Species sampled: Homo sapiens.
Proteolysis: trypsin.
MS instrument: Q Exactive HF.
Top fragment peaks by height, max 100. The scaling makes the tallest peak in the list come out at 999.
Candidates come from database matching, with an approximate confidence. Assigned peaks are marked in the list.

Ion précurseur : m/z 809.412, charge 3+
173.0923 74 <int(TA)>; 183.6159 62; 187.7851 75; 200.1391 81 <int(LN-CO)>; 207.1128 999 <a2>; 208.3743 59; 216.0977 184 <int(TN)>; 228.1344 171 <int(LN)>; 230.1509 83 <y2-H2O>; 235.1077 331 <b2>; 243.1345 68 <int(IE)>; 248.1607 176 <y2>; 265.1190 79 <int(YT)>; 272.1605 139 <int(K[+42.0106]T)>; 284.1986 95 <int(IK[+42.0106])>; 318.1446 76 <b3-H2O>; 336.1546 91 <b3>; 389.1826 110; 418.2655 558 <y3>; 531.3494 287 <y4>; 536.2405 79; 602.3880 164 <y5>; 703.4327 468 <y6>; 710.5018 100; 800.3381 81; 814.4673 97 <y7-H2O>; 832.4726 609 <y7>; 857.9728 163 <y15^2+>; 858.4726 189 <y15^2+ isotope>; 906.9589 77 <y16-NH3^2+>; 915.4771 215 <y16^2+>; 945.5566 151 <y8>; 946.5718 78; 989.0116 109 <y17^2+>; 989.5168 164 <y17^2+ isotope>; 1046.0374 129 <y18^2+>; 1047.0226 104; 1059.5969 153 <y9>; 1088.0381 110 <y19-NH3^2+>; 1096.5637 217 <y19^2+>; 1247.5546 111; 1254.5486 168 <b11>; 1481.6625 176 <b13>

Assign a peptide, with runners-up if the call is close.
AYTNFDAERDALNIETAIK[+42.0106]TK
Confidence: confident, 99%